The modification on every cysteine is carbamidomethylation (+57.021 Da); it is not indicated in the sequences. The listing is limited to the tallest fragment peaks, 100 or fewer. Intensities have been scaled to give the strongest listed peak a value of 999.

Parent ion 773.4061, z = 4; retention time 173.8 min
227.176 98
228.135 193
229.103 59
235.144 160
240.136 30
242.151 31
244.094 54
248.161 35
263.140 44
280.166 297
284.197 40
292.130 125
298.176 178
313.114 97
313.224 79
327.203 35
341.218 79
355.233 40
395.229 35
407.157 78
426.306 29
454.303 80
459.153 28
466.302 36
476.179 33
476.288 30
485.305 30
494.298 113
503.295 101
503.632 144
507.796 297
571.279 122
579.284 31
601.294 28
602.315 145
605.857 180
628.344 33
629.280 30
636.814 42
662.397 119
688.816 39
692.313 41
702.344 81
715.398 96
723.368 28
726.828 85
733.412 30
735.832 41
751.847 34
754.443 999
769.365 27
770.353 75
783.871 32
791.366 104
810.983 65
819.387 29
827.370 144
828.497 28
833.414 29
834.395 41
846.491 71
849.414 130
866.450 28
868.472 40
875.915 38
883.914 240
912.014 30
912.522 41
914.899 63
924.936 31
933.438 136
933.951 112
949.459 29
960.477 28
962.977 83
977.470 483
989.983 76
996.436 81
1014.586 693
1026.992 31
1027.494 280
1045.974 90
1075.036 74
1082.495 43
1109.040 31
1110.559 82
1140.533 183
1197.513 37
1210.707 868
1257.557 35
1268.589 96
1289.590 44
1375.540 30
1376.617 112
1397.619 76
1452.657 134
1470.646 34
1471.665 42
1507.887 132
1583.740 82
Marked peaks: 733.412 -> y6, 846.491 -> y7 +L, 1014.586 -> y9 +PA, 507.796 -> y9++, 1210.707 -> y11 +PV, 605.857 -> y11++, 662.397 -> y12++ +L, 1507.887 -> y14 +PS, 754.443 -> y14++, 503.295 -> y14+++, 810.983 -> y15++ +L, 912.014 -> y17++ +DS, 601.294 -> b5, 702.344 -> b6 +T, 849.414 -> b7 +F, 977.470 -> b8 +Q, 1140.533 -> b9 +Y, 1268.589 -> b10 +Q, 692.313 -> b11++ +D, 1470.646 -> b12 +S, 735.832 -> b12++, 1583.740 -> b13 +L, 715.398 -> y6-H2O, 1452.657 -> b12-H2O, 726.828 -> b12-H2O++, 244.094 -> int. QD, 280.166 -> int. SLP-H2O, 292.130 -> int. QY, 298.176 -> int. SLP, 395.229 -> int. PSLP, 407.157 -> int. YQD, 494.298 -> int. PSLPV, 503.632 -> y14+++ isotope, 912.522 -> y17++ isotope
Possible sequences:
  SVEERTFQYQDSLPSLPVPALEESLKK, probability 99%
Modified residues: none
Molecular formula: C138H220N34O46
Mass error: +1.0 ppm
Bond coverage: 14 of 26
Protein match: Peroxisomal carnitine O-octanoyltransferase (Crot, Q9DC50)
Taxon: Mus musculus

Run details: Species sampled: Mus musculus. Conditions of this sample: material: primary hepatocytes; genotype: liver-specific Cluh knockout. Enzyme: trypsin. These are HCD spectra acquired on Q Exactive.